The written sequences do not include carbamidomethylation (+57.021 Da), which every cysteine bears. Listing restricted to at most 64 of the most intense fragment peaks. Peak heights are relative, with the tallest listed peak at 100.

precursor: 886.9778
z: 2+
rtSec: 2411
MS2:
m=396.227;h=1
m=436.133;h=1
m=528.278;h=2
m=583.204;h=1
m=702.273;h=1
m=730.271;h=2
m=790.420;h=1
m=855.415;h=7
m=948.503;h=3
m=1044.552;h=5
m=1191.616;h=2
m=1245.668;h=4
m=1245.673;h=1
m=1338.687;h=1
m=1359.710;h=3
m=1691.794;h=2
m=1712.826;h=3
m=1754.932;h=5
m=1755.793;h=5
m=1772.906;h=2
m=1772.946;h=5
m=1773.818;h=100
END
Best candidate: QVSVNPSIGTLTEGVSGK (low)
Measured neutral mass: 1771.941 Da
Fragment ions:
ion	m/z
y11-NH3	1044.55
prec	1772.95
y13	1245.67
y10	948.50
y14	1359.71
b5	528.28
b4-H2O	396.23

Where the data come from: The sample is from Chryseobacterium nematophagum. Sample conditions: material: culture supernatant (secreted proteins); genotype: wild type; time: overnight culture; extract: TCA precipitation. The protein sample was treated with trypsin for digestion. Run on timsTOF HT.